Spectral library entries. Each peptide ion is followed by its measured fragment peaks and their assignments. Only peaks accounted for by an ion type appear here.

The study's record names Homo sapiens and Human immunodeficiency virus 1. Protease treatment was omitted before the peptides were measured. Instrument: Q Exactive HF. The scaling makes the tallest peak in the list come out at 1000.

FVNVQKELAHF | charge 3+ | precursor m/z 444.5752
110.071 : 197 <immonium H>;
120.081 : 1000 <immonium F>;
186.124 : 175 <int. VN-CO>;
214.119 : 145 <int. VN>;
219.149 : 414 <a2+>;
247.144 : 60 <b2+>;
303.145 : 148 <y2+>;
361.187 : 43 <b3+>;
374.182 : 55 <y3+>;
487.266 : 56 <y4+>;
543.291 : 720 <y9++>;
616.309 : 78 <y5+>;
744.404 : 119 <y6+>;
854.453 : 68 <y7-H2O+>;
855.434 : 101 <y7-NH3+>;
872.462 : 79 <y7+>;
971.532 : 62 <y8+>;
1068.546 : 51 <y9-NH3+>;
1085.572 : 176 <y9+>;
1184.642 : 105 <y10+>
How sure: confident

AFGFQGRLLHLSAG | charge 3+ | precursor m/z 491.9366
110.071 : 164 <immonium H>;
120.081 : 1000 <immonium F>;
131.082 : 40 <int. SA-CO>;
147.077 : 30 <y2+>;
159.077 : 51 <int. SA>;
177.102 : 48 <int. FG-CO>;
191.118 : 605 <a2+>;
201.124 : 52 <int. LS>;
205.097 : 50 <int. FG>;
219.113 : 118 <b2+>;
234.109 : 36 <y3+>;
251.151 : 58 <int. LH>;
347.193 : 29 <y4+>;
484.252 : 62 <y5+>;
923.543 : 51 <y9+>;
1051.602 : 67 <y10+>;
1180.659 : 89 <y11-H2O+>;
1198.668 : 54 <y11+>;
1237.679 : 109 <y12-H2O+>;
1255.691 : 443 <y12+>;
1402.759 : 72 <y13+>
How sure: confident